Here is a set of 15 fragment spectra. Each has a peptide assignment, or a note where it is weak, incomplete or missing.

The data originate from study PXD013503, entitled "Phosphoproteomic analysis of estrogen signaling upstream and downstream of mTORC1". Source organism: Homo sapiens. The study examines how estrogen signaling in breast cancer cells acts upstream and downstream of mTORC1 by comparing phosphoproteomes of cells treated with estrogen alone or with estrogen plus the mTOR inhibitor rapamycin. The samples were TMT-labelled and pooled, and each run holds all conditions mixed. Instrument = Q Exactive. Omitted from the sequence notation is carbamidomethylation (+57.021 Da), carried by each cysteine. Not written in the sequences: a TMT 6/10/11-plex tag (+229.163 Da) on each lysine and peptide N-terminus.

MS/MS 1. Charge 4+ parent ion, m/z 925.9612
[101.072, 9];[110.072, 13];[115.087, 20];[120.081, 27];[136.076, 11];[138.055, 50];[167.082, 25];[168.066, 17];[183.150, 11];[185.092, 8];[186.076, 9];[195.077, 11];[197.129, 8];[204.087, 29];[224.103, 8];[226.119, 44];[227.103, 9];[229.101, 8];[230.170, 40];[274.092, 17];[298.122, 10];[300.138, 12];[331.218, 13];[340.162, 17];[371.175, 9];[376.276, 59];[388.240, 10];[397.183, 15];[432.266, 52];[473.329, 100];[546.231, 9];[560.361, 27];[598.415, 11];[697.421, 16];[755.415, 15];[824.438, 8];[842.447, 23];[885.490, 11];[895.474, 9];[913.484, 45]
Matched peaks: no ion series assigned
Best candidate: no confident match

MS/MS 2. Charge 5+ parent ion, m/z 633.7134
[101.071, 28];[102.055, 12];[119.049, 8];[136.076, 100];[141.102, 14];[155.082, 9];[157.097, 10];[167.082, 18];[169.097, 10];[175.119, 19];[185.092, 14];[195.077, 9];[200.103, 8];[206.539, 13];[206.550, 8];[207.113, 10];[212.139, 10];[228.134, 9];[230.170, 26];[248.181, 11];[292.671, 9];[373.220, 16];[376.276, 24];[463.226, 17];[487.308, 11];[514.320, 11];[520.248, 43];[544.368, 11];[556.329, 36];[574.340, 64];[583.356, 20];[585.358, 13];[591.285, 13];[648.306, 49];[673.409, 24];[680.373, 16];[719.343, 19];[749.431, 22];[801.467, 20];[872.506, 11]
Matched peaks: no ion series assigned
Best candidate: unknown

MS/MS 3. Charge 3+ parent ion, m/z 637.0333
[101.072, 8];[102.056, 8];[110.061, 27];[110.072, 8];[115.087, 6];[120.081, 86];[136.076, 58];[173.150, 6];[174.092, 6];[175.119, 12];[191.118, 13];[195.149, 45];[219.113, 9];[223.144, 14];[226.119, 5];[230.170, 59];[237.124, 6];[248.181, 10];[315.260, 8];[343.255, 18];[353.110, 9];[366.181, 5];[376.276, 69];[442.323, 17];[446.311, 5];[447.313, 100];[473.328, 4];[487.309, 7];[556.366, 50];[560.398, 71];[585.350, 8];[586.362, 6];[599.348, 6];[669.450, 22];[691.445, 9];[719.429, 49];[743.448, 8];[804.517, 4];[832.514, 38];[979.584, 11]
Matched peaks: no ion series assigned
Best candidate: unassigned

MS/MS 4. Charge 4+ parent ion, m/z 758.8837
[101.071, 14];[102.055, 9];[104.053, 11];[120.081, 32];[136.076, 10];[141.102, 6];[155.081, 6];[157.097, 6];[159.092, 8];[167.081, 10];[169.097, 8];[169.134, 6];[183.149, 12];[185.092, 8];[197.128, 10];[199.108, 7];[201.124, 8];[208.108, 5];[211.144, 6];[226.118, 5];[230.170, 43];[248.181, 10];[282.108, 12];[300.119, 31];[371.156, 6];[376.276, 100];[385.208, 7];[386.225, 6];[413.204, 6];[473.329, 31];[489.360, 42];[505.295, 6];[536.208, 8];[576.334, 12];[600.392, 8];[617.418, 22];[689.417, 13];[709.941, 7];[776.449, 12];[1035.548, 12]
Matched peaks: no ion series assigned
Best candidate: no reliable match

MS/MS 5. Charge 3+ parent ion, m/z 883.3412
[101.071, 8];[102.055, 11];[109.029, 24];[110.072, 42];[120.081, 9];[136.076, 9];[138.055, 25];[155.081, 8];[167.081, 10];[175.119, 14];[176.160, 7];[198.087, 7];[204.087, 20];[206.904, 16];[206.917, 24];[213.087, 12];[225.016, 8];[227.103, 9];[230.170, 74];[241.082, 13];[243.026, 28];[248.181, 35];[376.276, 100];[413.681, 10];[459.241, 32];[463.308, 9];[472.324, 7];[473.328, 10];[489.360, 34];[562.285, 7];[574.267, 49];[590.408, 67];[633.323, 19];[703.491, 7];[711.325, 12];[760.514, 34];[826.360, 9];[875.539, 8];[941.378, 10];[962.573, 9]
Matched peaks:
y1: 376.28
y2: 489.36
y3: 590.41
y4: 703.49
y5: 760.51
y6: 875.54
y7: 962.57
b3: 459.24
b4: 574.27
b5: 711.33
b6: 826.36
b6^2: 413.68
b7: 941.38
immonium H: 110.07
whole tag: 230.17
Best candidate: GGDDHDDT(ph)S(ph)DS(ph)DSDGLTLK (more likely than not) or GGDDHDDTS(ph)DS(ph)DS(ph)DGLTLK (less likely) or GGDDHDDT(ph)S(ph)DSDS(ph)DGLTLK (less likely) or GGDDHDDT(ph)SDS(ph)DS(ph)DGLTLK (less likely)
Positional isomers that this scan does not fully resolve.
Organism: Homo sapiens

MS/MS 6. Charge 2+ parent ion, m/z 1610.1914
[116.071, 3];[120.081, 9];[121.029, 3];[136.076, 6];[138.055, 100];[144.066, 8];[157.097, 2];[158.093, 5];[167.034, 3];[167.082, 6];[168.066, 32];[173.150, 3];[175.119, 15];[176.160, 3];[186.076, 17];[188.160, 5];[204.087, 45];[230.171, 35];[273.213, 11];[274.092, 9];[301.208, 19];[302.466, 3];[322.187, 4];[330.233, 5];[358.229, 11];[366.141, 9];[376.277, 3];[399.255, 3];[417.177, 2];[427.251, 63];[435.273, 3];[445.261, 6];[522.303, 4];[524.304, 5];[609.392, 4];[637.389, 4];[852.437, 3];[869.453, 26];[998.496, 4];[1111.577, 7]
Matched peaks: no ion series assigned
Best candidate: unknown

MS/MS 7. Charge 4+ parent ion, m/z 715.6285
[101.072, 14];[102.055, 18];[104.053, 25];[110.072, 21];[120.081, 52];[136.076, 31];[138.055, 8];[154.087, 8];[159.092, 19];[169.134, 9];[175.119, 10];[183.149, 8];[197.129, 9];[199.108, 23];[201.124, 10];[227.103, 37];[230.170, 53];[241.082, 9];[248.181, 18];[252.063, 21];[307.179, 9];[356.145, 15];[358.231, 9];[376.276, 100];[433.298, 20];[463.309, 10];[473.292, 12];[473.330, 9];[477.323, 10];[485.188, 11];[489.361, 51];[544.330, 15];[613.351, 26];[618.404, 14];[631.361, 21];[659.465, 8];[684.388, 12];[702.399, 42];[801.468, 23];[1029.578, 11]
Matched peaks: no ion series assigned
Best candidate: not identified

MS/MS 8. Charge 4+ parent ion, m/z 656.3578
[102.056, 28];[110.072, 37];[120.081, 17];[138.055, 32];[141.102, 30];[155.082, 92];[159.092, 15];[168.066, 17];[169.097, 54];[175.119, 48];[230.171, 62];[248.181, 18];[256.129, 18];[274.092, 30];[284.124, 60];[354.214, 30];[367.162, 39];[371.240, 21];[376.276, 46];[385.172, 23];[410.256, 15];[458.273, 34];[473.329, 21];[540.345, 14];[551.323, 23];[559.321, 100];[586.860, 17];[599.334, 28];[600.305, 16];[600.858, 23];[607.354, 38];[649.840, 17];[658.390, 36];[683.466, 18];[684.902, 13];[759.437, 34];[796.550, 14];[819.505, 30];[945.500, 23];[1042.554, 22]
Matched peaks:
y1: 175.12
y3: 371.24
y4: 458.27
y5: 559.32
y6: 658.39
y7: 759.44
y9: 945.50
y10: 1042.55
b3: 540.35
b9^2: 600.31
b10^2: 649.84
y3-NH3: 354.21
b6-H3PO4: 819.51
b6-H3PO4^2: 410.26
b9-H3PO4^2: 551.32
b10-H3PO4^2: 600.86
b12-H3PO4^2: 684.90
internal PGE: 284.12
internal PGET: 385.17
immonium E: 102.06
whole tag: 230.17
Best candidate: PGRPLS(ph)PANVPALPGETVTSPVR with an M+1 precursor (almost certain)
Molecular formula: C110[13C]4H191N31[15N]O36P | Bonds covered: 11 of 22 | Organism: Homo sapiens

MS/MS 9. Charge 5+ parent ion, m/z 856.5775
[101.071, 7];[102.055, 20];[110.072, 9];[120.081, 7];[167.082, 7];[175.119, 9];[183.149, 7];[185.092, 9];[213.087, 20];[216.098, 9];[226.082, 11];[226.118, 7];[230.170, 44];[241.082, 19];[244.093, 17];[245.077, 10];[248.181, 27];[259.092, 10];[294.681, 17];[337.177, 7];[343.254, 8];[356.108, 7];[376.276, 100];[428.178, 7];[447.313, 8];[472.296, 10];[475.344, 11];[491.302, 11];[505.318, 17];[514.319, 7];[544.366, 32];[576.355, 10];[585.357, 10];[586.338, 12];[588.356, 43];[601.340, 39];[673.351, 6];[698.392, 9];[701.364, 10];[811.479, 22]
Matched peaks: no ion series assigned
Best candidate: no peptide assigned

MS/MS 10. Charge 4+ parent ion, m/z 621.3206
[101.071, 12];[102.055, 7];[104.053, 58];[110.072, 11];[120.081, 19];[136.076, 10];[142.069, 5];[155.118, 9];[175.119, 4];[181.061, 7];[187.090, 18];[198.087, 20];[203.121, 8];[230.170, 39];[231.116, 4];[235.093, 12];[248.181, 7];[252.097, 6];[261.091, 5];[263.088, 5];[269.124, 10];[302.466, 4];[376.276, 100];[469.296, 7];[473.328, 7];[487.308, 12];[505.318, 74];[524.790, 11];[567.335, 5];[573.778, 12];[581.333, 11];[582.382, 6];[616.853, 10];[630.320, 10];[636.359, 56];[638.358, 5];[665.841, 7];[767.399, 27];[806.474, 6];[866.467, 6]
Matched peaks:
y1: 376.28
y2: 505.32
y3: 636.36
y5: 866.47
b8^2: 573.78
b9^2: 630.32
b10^2: 665.84
y2-H2O: 487.31
b3-H3PO4: 469.30
b4-H3PO4: 582.38
b6-H3PO4: 806.47
b8-H3PO4^2: 524.79
b9-H3PO4^2: 581.33
b10-H3PO4^2: 616.85
internal VM-CO: 203.12
internal VM: 231.12
internal MM-CO: 235.09
internal ME: 261.09
internal MM: 263.09
immonium Q: 101.07
immonium E: 102.06
immonium M: 104.05
immonium H: 110.07
whole tag: 230.17
Best candidate: GIS(ph)LSHQNLAQSAVMMEK (about even) or GISLS(ph)HQNLAQSAVMMEK (about even)
Positional isomers that this scan does not fully resolve.
Organism: Homo sapiens

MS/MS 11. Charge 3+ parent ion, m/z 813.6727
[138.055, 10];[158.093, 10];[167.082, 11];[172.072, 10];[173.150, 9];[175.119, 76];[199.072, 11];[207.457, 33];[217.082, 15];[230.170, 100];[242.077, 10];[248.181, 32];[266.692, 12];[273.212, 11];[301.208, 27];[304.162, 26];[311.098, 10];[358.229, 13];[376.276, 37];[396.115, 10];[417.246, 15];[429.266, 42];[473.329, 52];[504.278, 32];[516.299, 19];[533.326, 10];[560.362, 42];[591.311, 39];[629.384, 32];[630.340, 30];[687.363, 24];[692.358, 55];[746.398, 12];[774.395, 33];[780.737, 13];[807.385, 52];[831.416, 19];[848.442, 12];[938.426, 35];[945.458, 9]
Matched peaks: no ion series assigned
Best candidate: not identified

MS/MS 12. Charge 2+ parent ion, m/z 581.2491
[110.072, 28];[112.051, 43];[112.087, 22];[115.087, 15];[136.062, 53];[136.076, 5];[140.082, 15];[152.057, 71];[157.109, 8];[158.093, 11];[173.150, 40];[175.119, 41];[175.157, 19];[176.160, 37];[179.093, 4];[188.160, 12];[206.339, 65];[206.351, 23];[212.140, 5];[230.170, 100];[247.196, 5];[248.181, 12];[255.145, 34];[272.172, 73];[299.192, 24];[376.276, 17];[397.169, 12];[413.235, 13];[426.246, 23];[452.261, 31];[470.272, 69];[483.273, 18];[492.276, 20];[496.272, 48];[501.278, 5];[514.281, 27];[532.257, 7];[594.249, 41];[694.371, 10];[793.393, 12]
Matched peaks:
y1: 175.12
y2: 272.17
y4: 470.27
b1: 397.17
y1-H2O: 157.11
y1-NH3: 158.09
y2-NH3: 255.15
y4-H2O: 452.26
b2-H3PO4: 413.24
b3-H3PO4: 594.25
precursor-H3PO4^2: 532.26
immonium R-NH3: 112.09
whole tag: 230.17
Best candidate: S(ph)NT(ph)PTPR (highly likely) or S(ph)NTPT(ph)PR (less likely)
Positional isomers that this scan does not fully resolve.
Molecular formula: C39[13C]4H75N12[15N]O20P2 | Error: +0.5 ppm | Bonds covered: 4 of 6

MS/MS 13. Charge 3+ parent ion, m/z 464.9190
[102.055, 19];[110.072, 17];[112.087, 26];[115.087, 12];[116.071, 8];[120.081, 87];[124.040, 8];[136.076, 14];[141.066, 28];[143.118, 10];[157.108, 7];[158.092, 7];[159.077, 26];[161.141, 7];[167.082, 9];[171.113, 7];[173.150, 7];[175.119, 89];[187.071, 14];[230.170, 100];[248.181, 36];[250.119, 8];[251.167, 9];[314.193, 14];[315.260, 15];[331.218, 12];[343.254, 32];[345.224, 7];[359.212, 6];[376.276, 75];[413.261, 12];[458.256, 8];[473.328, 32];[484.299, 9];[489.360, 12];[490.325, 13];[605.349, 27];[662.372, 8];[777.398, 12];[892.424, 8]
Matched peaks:
y1: 175.12
y2: 331.22
y4^2: 251.17
b1: 343.25
b2: 490.33
b3: 605.35
b4: 662.37
b5: 777.40
b6: 892.42
y1-H2O: 157.11
y1-NH3: 158.09
y2-NH3: 314.19
y3-NH3: 413.26
y4-NH3: 484.30
a1: 315.26
internal AV-CO: 143.12
internal DA-CO: 159.08
internal AV: 171.11
internal DA: 187.07
immonium R-NH3: 112.09
immonium F: 120.08
whole tag: 230.17
Best candidate: IFDGDDAVRR (almost certain)
Molecular formula: C57[13C]4H98N17[15N]O19 | Error: -0.6 ppm | Bonds covered: 8 of 9 | Organism: Homo sapiens

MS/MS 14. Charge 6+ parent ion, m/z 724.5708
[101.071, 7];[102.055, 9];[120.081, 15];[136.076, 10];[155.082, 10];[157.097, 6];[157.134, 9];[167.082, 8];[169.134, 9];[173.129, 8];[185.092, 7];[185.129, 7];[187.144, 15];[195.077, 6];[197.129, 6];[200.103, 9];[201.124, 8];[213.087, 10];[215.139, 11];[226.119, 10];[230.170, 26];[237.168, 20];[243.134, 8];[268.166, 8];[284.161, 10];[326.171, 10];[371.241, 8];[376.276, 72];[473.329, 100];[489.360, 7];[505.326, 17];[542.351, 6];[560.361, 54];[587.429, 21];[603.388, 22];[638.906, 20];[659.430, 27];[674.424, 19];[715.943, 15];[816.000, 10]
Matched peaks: no ion series assigned
Best candidate: unknown

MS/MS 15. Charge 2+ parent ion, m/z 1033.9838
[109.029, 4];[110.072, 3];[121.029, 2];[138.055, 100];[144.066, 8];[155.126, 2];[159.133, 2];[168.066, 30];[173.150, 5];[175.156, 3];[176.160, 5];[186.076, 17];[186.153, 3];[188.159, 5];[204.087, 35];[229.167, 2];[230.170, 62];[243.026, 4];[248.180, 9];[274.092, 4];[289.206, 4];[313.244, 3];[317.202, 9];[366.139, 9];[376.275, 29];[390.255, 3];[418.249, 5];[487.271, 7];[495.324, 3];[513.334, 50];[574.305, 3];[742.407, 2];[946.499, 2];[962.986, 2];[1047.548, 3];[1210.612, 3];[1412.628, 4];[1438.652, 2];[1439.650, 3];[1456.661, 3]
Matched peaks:
y1: 376.28
y2: 513.33
y4: 742.41
y6: 946.50
y7: 1047.55
y8: 1210.61
b1: 317.20
b2: 418.25
y2-H2O: 495.32
b3-H3PO4: 487.27
b4-H3PO4: 574.31
b12-H3PO4: 1456.66
a1: 289.21
a2: 390.26
immonium H: 110.07
whole tag: 230.17
Best candidate: STS(ph)SGQYTGFNDHK (more likely than not) or STSS(ph)GQYTGFNDHK (less likely)
Positional isomers that this scan does not fully resolve.
Organism: Homo sapiens